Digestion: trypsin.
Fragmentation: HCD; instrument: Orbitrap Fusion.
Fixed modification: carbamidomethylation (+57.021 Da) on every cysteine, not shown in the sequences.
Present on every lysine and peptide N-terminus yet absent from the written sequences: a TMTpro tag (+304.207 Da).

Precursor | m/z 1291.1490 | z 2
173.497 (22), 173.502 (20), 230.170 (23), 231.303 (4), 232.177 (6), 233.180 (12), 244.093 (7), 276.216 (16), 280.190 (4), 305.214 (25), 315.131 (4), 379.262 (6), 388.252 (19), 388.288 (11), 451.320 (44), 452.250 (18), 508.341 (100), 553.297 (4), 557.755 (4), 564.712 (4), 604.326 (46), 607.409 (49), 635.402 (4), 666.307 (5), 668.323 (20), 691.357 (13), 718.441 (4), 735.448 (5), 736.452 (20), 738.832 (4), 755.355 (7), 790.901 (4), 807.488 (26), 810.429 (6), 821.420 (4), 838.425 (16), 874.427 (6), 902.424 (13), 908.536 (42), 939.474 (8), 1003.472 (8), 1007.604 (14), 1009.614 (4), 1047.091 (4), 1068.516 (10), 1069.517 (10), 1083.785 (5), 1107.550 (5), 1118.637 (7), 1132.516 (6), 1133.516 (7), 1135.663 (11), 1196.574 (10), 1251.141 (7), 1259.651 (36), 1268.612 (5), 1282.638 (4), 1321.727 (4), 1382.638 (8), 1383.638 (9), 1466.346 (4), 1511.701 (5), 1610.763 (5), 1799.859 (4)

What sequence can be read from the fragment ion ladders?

Precursor record: m/z 1291.1490 | charge 2+ | neutral mass 2580.283 Da.

Stepping through the y ions from the C-terminus, beginning from water plus a proton (19.018):
y1 451.320: +432.302 = K(+304.21)
y2 508.341: +57.021 = G
y3 607.409: +99.068 = V
y4 736.452: +129.043 = E
y5 807.488: +71.036 = A
y6 908.536: +101.048 = T
y7 1007.604: +99.068 = V
y8 1135.663: +128.059 = Q
y(n) 1321.727: +186.064 = tentatively W, or A + D, or E + G, order unknown
From the last y ion to the intact peptide (MH+): 1259.56 = a gap, not read here

Here is the b series, read from the N-terminus and starting from a proton (1.007):
b1 452.250: +451.243 = M(+15.99) with the terminal +304.21
b2 553.297: +101.047 = T
b3 668.323: +115.026 = D
b4 755.355: +87.032 = S
b5 902.424: +147.069 = F
b6 1003.472: +101.048 = T
b7 1132.516: +129.044 = E

Joining the ladders at b 1132.516 and y 1321.727: 128.05 = Q

Together the steps give M(ox)TDSFTEQ{186.064}QVTAEVGK, with each open stretch written as its mass.

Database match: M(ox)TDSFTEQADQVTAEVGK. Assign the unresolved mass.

186.064 Da is AD, whose residues add up to 186.064.
Calculated mass 2580.287 Da; observed 2580.283 Da.

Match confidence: very high, 99%
Ions assigned: 508.341 [y2], 607.409 [y3], 604.326 [b3-CH4SO], 451.320 [y1], 908.536 [y6], 807.488 [y5], 305.214 [cleaved tag], 668.323 [b3], 736.452 [y4], 452.250 [b1], 838.425 [b5-CH4SO], 1007.604 [y7], 691.357 [b4-CH4SO], 902.424 [b5], 1135.663 [y8], 1069.517 [b7-CH4SO isotope], 1196.574 [b8-CH4SO], 1068.516 [b7-CH4SO], 1383.638 [b10-CH4SO isotope], 1003.472 [b6], 939.474 [b6-CH4SO], 1382.638 [b10-CH4SO], 1133.516 [b7 isotope], 1118.637 [y8-NH3], 244.093 [internal DQ], 755.355 [b4], 1132.516 [b7], 874.427 [a5], 718.441 [y4-H2O], 1321.727 [y10], 315.131 [internal QAD], 553.297 [b2], 1282.638 [p-NH3 2+]